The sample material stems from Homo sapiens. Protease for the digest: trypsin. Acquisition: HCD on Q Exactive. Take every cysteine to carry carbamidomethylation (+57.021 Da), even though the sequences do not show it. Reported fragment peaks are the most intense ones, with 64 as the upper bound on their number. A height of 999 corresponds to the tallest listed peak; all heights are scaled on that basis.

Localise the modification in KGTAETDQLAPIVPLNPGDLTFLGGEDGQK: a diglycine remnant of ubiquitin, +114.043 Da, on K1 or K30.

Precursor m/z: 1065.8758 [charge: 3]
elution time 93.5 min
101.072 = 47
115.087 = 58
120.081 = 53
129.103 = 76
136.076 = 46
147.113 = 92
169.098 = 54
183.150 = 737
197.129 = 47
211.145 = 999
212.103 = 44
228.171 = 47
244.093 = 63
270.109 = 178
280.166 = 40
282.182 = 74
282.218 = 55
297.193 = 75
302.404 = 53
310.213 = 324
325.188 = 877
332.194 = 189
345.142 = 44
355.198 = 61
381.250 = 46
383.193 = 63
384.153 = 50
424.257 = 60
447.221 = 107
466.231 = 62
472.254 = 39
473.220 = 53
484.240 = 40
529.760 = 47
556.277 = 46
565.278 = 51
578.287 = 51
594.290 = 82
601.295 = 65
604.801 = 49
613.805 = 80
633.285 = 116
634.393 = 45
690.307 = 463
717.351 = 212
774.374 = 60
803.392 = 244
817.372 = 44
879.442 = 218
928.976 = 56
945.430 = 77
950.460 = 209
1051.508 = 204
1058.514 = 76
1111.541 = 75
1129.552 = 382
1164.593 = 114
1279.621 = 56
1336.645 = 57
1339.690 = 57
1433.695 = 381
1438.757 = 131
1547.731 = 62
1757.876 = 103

When tested against y8 at 803.392, b10 at 1129.552 and y14 at 1433.695, the placement at K1 holds and the placement at K30 does not. Result: site K1, K[GG]GTAETDQLAPIVPLNPGDLTFLGGEDGQK.

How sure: 99%
Fragment assignments: {"147.113": "y1", "332.194": "y3", "447.221": "y4", "633.285": "y6", "690.307": "y7", "803.392": "y8", "950.460": "y9", "1051.508": "y10", "1164.593": "y11", "1279.621": "y12", "1336.645": "y13", "1433.695": "y14", "717.351": "y14++", "1547.731": "y15", "774.374": "y15++", "1757.876": "y17", "879.442": "y17++", "928.976": "y18++", "472.254": "b4", "601.295": "b5", "817.372": "b7", "945.430": "b8", "473.220": "b8++", "1058.514": "b9", "529.760": "b9++", "1129.552": "b10", "565.278": "b10++", "613.805": "b11++", "1339.690": "b12", "1438.757": "b13", "129.103": "y1-H2O", "1111.541": "b10-H2O", "556.277": "b10-H2O++", "604.801": "b11-H2O++", "169.098": "int AP", "183.150": "int PI-CO", "197.129": "int VP", "211.145": "int PI", "212.103": "int NP", "244.093": "int DQ", "270.109": "int PGD", "282.182": "int LAP", "310.213": "int PIV", "325.188": "int PLN", "345.142": "int TDQ", "381.250": "int APIV", "383.193": "int PGDL", "384.153": "int NPGD", "424.257": "int VPLN", "484.240": "int PGDLT", "594.290": "int PLNPGD", "634.393": "int PIVPLN", "101.072": "Q immonium", "120.081": "F immonium"}